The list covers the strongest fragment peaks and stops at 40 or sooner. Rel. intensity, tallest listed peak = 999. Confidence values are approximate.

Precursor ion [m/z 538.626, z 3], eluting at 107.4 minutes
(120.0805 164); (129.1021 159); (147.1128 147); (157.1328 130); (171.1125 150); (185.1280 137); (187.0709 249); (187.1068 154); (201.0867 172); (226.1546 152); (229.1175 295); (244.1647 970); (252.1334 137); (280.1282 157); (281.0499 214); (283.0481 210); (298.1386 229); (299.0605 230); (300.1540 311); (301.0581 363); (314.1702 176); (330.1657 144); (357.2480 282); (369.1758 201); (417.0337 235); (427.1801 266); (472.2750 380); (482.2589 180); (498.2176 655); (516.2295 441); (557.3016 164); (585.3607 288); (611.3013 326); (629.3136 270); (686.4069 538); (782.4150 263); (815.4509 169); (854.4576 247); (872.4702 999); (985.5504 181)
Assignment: ESVEAILGETLDLPK
Estimated probability: 99%
Modified residues: none; Chemical formula: C71H120N16O26; Calculated mass: 1612.8560 Da; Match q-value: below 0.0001; Residues the ladder does not order: E1-A5
Peak assignments:
129.1021: y1-H2O
147.1128: y1
157.1328: internal AI-CO
171.1125: internal LG
185.1280: internal AI
187.0709: internal GE
187.1068: internal SV
201.0867: internal EA
226.1546: y2-H2O
229.1175: internal VE
244.1647: y2
298.1386: b3-H2O
300.1540: internal VEA
314.1702: internal EAI
330.1657: internal TLD
357.2480: y3
427.1801: b4-H2O
472.2750: y4
498.2176: b5-H2O
516.2295: b5
585.3607: y5
611.3013: b6-H2O
629.3136: b6
686.4069: y6
815.4509: y7
854.4576: y8-H2O
872.4702: y8
985.5504: y9

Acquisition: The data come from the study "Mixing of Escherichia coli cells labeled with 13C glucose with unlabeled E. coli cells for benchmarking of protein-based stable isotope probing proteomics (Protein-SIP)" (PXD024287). The analysed material came from Escherichia coli. Protein digestion was performed with trypsin. Fragmentation by HCD; spectra measured on Q Exactive Plus.